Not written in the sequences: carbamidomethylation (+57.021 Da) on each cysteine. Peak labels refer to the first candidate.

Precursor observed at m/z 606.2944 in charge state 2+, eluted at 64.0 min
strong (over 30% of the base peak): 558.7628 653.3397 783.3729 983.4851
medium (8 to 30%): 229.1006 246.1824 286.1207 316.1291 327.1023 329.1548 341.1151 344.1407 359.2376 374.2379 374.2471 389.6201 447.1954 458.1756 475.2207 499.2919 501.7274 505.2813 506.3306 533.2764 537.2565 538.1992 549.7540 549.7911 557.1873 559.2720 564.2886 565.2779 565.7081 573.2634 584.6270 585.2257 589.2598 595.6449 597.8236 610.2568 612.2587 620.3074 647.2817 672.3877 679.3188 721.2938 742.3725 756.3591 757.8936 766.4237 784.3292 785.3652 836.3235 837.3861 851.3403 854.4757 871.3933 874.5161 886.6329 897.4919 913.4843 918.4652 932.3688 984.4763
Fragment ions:
mz,ion
229.10,b2
246.18,y2
316.13,b3
374.24,y3
505.28,y4
538.20,int YDMQ
620.31,y5
783.37,y6
983.49,y8
Top hit: PMSIYDMQVK
Estimated confidence: 50%
Alternatives: PMSLYDMQVK (prob. 50%)
I/L variants: identical fragment masses.

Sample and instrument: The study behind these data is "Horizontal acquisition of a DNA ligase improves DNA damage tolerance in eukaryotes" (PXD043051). Biological source: Adineta vaga. The sample: material: whole animal soluble protein extract. Protein digestion was performed with trypsin. The experiment used timsTOF Pro as its mass spectrometer.